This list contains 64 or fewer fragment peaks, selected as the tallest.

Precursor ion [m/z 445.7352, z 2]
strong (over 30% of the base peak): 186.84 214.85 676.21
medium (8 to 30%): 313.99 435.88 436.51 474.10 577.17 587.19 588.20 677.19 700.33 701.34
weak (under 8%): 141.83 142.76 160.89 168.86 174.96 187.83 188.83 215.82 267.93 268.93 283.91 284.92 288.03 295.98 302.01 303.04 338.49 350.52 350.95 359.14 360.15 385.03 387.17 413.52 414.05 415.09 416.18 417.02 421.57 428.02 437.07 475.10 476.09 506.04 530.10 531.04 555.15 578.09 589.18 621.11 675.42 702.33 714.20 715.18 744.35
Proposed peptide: DVVADLMK
Assignment confidence: favoured
Identified fragments:
| m/z | ion |
|---|---|
| 676.21 | y6 |
| 186.84 | a2 |
| 214.85 | b2 |
| 577.17 | y5 |
| 677.19 | y6+i |
| 436.51 | precursor-H2O^2 |
| 313.99 | b3 |
| 506.04 | y4 |
| 578.09 | y5+i |

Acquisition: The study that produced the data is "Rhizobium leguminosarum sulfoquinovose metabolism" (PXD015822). This one is from Rhizobium cf. leguminosarum. Enzyme: trypsin. Run on LTQ Orbitrap Elite, fragmented with CID. Expect fragment mass errors of up to 0.5 m/z.